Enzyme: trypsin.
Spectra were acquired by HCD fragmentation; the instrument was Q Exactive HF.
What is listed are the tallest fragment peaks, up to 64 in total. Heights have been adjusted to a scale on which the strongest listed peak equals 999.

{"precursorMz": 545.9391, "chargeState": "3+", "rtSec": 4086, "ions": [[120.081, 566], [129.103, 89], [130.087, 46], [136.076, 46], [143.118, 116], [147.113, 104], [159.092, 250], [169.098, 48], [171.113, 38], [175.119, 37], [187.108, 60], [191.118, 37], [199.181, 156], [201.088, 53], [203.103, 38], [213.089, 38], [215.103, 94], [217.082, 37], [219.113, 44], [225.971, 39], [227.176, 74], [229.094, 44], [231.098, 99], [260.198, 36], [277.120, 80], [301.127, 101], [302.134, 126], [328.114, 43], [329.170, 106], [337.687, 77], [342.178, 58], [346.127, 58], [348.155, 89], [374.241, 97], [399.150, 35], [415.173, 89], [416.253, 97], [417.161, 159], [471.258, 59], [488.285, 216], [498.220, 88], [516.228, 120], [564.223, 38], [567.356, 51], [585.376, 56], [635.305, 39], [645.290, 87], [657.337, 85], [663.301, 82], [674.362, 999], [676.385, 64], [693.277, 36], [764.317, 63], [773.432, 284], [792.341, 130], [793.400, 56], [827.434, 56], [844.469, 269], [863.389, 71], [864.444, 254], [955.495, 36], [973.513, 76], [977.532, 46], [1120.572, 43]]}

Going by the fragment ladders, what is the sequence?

Precursor m/z 545.9391, charge 3+, neutral mass 1634.795 Da.

y ions read from the C-terminal end; the starting point is water plus a proton (19.018):
y1 147.113: +128.095 = K
y2 260.198: +113.085 = L/I
y3 374.241: +114.043 = N
y4 488.285: +114.044 = N
y5 674.362: +186.077 = W
y6 773.432: +99.070 = V
y7 844.469: +71.037 = A
y8 973.513: +129.044 = E
y9 1120.572: +147.059 = F
Intact peptide (MH+) less the final y ion: 515.23 = a gap that this step does not resolve

b series, read from the N-terminus, beginning at a proton (1.007):
b2 215.103: +214.096 = a gap that fits D + V (order open)
b? 516.228: +301.125 = a gap that fits D + W (order open)
b? 663.301: +147.073 = F
b? 792.341: +129.040 = E
b? 863.389: +71.048 = A

Putting the steps together: [214.096 Da][301.125 Da]FEAVWNNLK. This is not a full sequence. L = Leu or Ile.

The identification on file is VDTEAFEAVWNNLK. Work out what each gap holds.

VD weighs 214.095, for the gap of 214.096.
TEA weighs 301.127, for the gap of 301.125.
Whole peptide: calculated 1634.794 Da, measured 1634.795.

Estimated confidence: 99%
Ion assignments: 674.362 is y5 | 120.081 is immonium F | 773.432 is y6 | 844.469 is y7 | 159.092 is immonium W | 488.285 is y4 | 417.161 is internal DTEA | 792.341 is b7 | 302.134 is internal TEA | 516.228 is b5 | 143.118 is internal AV-28 | 329.170 is y5-17^2+ | 147.113 is y1 | 231.098 is internal TE | 374.241 is y3 | 215.103 is b2 | 348.155 is internal EAF | 129.103 is y1-18 | 415.173 is internal WNN | 498.220 is b5-18 | 645.290 is b6-18 | 657.337 is y5-17 | 663.301 is b6 | 277.120 is internal FE | 337.687 is y5^2+ | 973.513 is y8 | 863.389 is b8 | 187.108 is a2 | 471.258 is y4-17 | 342.178 is internal NNL | 346.127 is internal DTE | 827.434 is y7-17 | 201.088 is internal EA | 130.087 is y1-17 | 229.094 is internal NN | 219.113 is internal AF | 1120.572 is y9 | 328.114 is internal DTE-18 | 635.305 is a6 | 171.113 is internal AV | 213.089 is internal TE-18 | 203.103 is internal TE-28 | 191.118 is internal AF-28 | 217.082 is internal DT | 955.495 is y8-18 | 260.198 is y2